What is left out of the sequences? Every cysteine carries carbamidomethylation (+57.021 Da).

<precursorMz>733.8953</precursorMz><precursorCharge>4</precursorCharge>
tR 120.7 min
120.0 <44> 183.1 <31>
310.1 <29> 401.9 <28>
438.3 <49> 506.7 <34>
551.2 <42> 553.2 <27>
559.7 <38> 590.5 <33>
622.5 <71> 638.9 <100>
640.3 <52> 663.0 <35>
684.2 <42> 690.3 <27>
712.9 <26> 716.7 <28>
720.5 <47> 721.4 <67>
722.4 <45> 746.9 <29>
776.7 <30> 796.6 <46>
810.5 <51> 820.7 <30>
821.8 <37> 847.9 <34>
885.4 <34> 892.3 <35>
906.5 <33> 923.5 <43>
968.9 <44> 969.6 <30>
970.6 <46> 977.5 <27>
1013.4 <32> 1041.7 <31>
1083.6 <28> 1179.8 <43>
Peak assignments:
y6 640.3
y8 810.5
y9 923.5
y12++ 663.0
y13++ 720.5
y14++ 776.7
y15++ 820.7
y16+++ 590.5
b3 310.1
b4 438.3
b5 551.2
b6 622.5
b7 721.4
a2 183.1
y16++ or b16++ 885.4
Rank 1: PIVQIAVIENSESLDCQLLAVTHAGVR
Estimated confidence: 0.99
PTMs: only the fixed ones | Precursor mass error: +1.1 ppm | Share of listed intensity explained: 41% | Bond coverage: 13 of 26 | Species: Homo sapiens | Precursor neutral mass: 2931.552 Da | Order not fixed by the main ion series: P1-V3, I8-S11, C16-L18, A20-V21, T22-R27

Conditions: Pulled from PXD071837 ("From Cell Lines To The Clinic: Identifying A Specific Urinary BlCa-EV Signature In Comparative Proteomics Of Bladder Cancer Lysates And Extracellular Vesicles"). The sample is from Homo sapiens. Proteolysis: trypsin. How were the spectra acquired? On Orbitrap Eclipse, using HCD. Fragment tolerance: 0.5 m/z.